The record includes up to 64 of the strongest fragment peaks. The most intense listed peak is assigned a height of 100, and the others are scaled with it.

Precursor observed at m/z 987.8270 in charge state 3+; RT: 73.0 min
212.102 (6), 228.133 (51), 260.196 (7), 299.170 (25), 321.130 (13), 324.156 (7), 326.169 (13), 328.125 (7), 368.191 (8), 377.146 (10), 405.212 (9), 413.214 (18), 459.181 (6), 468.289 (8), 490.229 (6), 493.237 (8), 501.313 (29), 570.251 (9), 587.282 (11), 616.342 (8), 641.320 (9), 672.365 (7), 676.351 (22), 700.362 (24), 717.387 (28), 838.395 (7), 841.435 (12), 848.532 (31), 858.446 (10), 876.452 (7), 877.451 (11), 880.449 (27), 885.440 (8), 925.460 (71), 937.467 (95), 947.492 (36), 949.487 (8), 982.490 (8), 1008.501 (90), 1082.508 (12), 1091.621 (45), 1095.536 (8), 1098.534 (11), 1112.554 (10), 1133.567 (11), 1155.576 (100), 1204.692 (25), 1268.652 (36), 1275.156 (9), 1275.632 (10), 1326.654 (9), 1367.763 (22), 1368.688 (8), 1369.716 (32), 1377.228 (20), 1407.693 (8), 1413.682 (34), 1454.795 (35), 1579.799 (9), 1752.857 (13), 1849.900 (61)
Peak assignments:
y16(2+)	925.460
y16	1849.900
b2	228.133
y12	1413.682
b3	299.170
internal PIDFNL	700.362
b4	413.214
y15	1752.857
internal PID	326.169
y7	841.435
y9	1098.534
internal PIDFN	587.282
internal DFN	377.146
b10	1112.554
y11	1326.654
y22(2+)	1275.156
y5	641.320
b5-NH3	493.237
b8	885.440
b10-NH3	1095.536
y2	260.196
internal PPE	324.156
internal IDFN	490.229
Proposed sequence: INANPIDFNLPPEISLDQESIEHDLK
Posterior probability: 90%
Chemical formula: C131H205N33O45
Theoretical neutral mass: 2960.4767 Da
Precursor error: -5.9 ppm
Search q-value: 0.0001
From protein: Nucleoporin NUP133 (NUP133, P36161)
Residues: 507-532
Measured neutral mass: 2960.459 Da

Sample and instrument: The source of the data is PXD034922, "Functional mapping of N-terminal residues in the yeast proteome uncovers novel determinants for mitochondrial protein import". The sample under study is from Saccharomyces cerevisiae. Experimental condition: strain: BY4741; material: cells; genotype: NAT3-protein A tagged; treatment: bait Nat3p (NatB); extract: IgG affinity purification of translating ribosomes (sel-TRAP). The peptides result from digestion with trypsin. MS/MS on Q Exactive, fragmentation by HCD.